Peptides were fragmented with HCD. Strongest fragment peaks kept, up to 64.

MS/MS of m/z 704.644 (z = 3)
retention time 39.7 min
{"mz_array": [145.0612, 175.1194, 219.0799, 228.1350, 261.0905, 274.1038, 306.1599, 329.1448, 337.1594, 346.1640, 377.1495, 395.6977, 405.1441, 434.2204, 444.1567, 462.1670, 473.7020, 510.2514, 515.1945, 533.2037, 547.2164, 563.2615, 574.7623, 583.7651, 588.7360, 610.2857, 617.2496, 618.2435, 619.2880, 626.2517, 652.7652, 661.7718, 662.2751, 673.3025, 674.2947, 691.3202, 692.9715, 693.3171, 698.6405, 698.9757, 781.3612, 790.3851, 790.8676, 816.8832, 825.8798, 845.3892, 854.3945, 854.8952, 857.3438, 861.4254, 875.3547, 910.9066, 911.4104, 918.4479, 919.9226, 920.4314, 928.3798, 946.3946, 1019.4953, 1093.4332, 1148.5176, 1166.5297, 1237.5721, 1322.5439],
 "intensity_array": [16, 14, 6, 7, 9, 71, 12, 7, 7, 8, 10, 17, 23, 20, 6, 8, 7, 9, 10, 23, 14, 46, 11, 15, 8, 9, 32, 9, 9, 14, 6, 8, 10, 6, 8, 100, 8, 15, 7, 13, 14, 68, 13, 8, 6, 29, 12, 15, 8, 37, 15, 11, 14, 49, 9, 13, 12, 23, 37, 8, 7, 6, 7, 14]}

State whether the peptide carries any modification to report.
Yes, the peptide is modified: oxidation on M12.

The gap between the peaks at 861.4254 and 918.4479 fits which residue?
The step is 57.0225; glycine (G) has residue mass 57.0215 and matches it.

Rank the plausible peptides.
SGEMGAGDGLAM[Oxidation]TGAVQEQMR
Confidence: high

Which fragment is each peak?
145.0612 -> b2+ | 175.1194 -> y1+ | 219.0799 -> int. AM[Oxidation] | 228.1350 -> int. VQ | 261.0905 -> int. EM | 274.1038 -> b3+ | 306.1599 -> y2+ | 337.1594 -> y5-H2O++ | 346.1640 -> y5++ | 377.1495 -> a4+ | 395.6977 -> y6++ | 405.1441 -> b4+ | 434.2204 -> y3+ | 444.1567 -> b5-H2O+ | 462.1670 -> b5+ | 510.2514 -> y9++ | 515.1945 -> b6-H2O+ | 533.2037 -> b6+ | 563.2615 -> y4+ | 574.7623 -> y10-H2O++ | 583.7651 -> y10++ | 610.2857 -> y11-H2O++ | 619.2880 -> y11++ | 674.2947 -> y5-NH3+ | 691.3202 -> y5+ | 698.6405 -> p-H2O+++ | 698.9757 -> p-NH3+++ | 781.3612 -> y15-H2O++ | 790.3851 -> y6+ | 816.8832 -> y16-H2O++ | 825.8798 -> y16++ | 845.3892 -> y17-H2O++ | 854.3945 -> y17++ | 854.8952 -> y17++ M+1 | 857.3438 -> b10-H2O+ | 861.4254 -> y7+ | 875.3547 -> b10+ | 910.9066 -> y18-H2O++ | 911.4104 -> y18-H2O++ M+1 | 918.4479 -> y8+ | 919.9226 -> y18++ | 920.4314 -> y18++ M+1 | 928.3798 -> b11-H2O+ | 946.3946 -> b11+ | 1019.4953 -> y9+ | 1093.4332 -> b12+ | 1148.5176 -> y10-H2O+ | 1166.5297 -> y10+ | 1237.5721 -> y11+ | 1322.5439 -> b15+

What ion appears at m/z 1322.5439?
The ion b15+ accounts for m/z 1322.5439: the first 15 residues (SGEMGAGDGLAMTGA), charge 1+.

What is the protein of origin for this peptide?
CDC42 small effector protein 1 (CDC42SE1, Q9NRR8), residues 44 to 64.